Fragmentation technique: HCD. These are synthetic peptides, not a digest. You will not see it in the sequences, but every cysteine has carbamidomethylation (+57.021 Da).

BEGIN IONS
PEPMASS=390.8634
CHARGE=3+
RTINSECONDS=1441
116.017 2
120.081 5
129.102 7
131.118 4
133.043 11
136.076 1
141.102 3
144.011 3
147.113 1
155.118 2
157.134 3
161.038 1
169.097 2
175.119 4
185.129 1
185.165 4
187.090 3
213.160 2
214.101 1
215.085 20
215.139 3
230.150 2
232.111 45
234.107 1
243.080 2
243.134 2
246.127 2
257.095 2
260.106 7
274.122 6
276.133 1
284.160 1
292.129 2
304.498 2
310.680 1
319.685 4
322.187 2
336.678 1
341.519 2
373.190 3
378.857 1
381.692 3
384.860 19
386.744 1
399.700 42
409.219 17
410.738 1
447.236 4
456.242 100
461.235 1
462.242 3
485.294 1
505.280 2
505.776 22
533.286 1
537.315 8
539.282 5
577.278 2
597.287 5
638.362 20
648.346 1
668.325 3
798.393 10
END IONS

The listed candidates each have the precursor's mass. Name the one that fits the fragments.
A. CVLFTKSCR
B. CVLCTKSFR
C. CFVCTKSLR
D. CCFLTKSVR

B.

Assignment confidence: 99%
Matched peaks: imm(F) (120.081), a1 (133.043), y1 (175.119), int(VL-CO) (185.165), int(VL) (213.160), int(TK) (230.150), a2 (232.111), int(LC-CO) (246.127), b2 (260.106), int(LC) (274.122), y7³⁺ (304.498), y5-H2O²⁺ (310.680), y5²⁺ (319.685), y2 (322.187), b3 (373.190), precursor-H2O³⁺ (384.860), y6²⁺ (399.700), y3 (409.219), y7-H2O²⁺ (447.236), y7²⁺ (456.242), y8²⁺ (505.776), y4 (537.315), y5 (638.362), y6 (798.393)